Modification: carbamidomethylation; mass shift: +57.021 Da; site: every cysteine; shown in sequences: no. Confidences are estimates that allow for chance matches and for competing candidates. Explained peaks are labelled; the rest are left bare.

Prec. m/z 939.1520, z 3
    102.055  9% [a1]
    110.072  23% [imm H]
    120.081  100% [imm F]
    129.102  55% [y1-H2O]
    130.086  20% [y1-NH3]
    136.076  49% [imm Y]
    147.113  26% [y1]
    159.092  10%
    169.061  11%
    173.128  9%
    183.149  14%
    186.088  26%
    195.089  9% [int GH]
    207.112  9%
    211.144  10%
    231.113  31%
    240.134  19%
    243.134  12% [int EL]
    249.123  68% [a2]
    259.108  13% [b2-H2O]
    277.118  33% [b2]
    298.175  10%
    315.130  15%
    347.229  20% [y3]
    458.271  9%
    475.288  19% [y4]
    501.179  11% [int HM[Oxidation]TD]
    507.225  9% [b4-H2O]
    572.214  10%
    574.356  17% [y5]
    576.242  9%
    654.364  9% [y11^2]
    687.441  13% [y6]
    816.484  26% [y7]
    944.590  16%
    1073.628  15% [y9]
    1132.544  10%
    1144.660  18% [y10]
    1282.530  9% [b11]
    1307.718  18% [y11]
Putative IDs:
  EFFTSIGHM[Oxidation]TDLIYAEKELVQSLK [probable]
Mass error: +6.8 ppm; Share of listed intensity explained: 73%; Protein: Prolyl 4-hydroxylase subunit alpha-2 (P4HA2, O15460); Residues: 22-45; Protein's organism: Homo sapiens; Neutral mass: 2814.434 Da; Order taken from the database: E1-F2, F3-D11, E16-K17, S22-L23

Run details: Sample from Homo sapiens. Recorded for this sample: material: primary fibroblasts; treatment: untreated control; extract: nuclear protein fraction; method: LC-MS/MS Q Exactive, data-dependent, label-free. Fragmentation: HCD.